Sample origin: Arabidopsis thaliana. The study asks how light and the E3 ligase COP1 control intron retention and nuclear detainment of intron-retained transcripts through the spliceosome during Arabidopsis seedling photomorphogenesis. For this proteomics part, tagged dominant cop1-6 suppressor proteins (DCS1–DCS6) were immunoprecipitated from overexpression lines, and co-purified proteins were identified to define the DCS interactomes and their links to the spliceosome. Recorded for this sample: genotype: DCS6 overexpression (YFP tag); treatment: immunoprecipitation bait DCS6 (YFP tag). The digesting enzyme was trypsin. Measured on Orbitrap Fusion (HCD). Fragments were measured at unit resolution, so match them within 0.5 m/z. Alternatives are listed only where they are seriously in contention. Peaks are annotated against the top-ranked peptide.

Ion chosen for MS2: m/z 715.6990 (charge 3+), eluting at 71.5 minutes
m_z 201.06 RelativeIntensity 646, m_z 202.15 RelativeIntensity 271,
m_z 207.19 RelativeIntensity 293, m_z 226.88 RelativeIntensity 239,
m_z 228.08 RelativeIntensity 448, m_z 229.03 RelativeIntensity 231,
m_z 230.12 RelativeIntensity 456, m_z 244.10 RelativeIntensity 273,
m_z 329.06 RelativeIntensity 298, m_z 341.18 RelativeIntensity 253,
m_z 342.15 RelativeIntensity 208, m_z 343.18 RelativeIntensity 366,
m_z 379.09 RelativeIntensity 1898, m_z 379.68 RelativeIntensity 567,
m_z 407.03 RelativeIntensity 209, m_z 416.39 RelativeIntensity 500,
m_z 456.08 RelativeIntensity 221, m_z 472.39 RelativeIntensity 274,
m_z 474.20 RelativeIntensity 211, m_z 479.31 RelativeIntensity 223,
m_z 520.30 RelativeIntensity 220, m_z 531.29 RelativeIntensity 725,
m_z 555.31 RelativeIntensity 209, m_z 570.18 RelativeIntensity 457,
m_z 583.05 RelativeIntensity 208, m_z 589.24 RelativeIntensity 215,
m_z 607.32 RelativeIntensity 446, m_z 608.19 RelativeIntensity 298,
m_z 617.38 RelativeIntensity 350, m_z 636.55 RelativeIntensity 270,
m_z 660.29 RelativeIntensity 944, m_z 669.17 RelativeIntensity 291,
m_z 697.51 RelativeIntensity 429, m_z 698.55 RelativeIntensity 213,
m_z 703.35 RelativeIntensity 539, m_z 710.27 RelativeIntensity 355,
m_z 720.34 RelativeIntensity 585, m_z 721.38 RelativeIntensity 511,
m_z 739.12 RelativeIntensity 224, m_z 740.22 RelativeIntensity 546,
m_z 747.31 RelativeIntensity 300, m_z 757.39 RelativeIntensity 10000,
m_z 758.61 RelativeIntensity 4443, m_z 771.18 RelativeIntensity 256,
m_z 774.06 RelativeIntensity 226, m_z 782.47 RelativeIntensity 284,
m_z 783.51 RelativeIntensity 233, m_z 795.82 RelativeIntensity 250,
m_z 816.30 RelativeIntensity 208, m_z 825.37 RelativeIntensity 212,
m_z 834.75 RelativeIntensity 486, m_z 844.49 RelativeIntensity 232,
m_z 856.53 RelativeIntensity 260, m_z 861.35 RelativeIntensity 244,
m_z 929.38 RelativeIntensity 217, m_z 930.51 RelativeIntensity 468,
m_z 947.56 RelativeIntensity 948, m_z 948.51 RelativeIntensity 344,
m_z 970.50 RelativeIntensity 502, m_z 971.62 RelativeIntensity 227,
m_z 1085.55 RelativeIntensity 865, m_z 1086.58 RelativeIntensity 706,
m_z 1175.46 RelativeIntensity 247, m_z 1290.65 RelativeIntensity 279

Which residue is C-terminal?
Arginine [R].

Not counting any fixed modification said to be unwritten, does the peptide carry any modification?
No reportable modification.

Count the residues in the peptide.
Its length is 18 residues.

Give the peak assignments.
y3 (416.39) | y4 (531.29) | y5 (660.29) | y6 (757.39) | y6 2+ (379.09) | y8 (970.50) | y9 (1085.55) | b2 (201.06) | b4 (479.31) | b5 (607.32) | b6 (720.34) | b8 (947.56) | b5-H2O (589.24) | b6-NH3 (703.35) | b8-NH3 (930.51) | b8 isotope (948.51) | y8 isotope (971.62) | y9 isotope (1086.58)

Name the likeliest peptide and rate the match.
  SLYDQINLIDNVPEDQLR	very strong